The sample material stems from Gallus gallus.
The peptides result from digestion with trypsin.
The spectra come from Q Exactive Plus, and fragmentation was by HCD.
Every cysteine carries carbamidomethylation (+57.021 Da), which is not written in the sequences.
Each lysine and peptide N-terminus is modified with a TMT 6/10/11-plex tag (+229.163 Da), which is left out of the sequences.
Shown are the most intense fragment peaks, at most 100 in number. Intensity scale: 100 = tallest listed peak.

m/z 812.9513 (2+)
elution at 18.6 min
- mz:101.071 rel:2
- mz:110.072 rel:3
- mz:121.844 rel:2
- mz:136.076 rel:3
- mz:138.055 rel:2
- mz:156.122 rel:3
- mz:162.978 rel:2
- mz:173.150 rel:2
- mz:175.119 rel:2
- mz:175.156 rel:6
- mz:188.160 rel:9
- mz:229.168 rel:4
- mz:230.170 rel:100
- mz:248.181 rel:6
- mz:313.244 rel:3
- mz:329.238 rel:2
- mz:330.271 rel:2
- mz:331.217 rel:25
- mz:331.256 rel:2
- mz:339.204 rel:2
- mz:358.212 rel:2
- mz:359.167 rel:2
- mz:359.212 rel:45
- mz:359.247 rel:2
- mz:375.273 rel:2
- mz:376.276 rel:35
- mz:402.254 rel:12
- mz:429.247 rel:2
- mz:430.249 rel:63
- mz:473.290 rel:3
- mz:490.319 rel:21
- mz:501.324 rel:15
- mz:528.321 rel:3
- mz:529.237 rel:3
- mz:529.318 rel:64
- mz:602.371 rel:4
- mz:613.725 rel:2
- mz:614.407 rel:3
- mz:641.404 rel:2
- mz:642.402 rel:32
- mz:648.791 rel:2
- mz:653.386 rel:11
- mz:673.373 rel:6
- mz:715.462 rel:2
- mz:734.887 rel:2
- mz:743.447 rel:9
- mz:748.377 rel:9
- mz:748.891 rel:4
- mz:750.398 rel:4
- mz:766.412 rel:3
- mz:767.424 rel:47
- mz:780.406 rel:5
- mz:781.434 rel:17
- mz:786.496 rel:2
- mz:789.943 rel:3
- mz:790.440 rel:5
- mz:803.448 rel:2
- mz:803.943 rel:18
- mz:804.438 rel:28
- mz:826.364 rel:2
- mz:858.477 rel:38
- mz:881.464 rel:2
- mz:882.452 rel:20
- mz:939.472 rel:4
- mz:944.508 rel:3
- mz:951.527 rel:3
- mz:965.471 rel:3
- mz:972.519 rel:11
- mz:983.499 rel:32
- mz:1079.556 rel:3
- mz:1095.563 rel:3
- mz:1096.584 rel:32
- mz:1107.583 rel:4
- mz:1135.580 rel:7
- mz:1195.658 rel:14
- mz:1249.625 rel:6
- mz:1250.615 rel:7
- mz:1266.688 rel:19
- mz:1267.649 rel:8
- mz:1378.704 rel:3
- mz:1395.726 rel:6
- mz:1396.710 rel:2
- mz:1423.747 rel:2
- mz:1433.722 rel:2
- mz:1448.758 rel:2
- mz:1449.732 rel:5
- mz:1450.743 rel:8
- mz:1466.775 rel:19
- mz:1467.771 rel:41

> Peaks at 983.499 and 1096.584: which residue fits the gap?
With a residue mass of 113.084, leucine or isoleucine (L/I) matches the gap of 113.085.

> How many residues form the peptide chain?
Residues: 10.

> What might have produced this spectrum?
EAVLTDNYNK
Probability: 99%

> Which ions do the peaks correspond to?
136.08 Y immonium
230.17 whole tag
331.22 a1
359.21 b1
359.25 y1-NH3
376.28 y1
402.25 a2
430.25 b2
473.29 y2-NH3
490.32 y2
501.32 a3
529.32 b3
614.41 a4
642.40 b4
653.39 y3
743.45 b5
750.40 y4-NH3
767.42 y4
803.94 prec-H2O^2
804.44 prec-NH3^2
858.48 b6
882.45 y5
972.52 b7
983.50 y6
1079.56 y7-NH3
1096.58 y7
1107.58 a8
1135.58 b8
1195.66 y8
1249.63 b9
1266.69 y9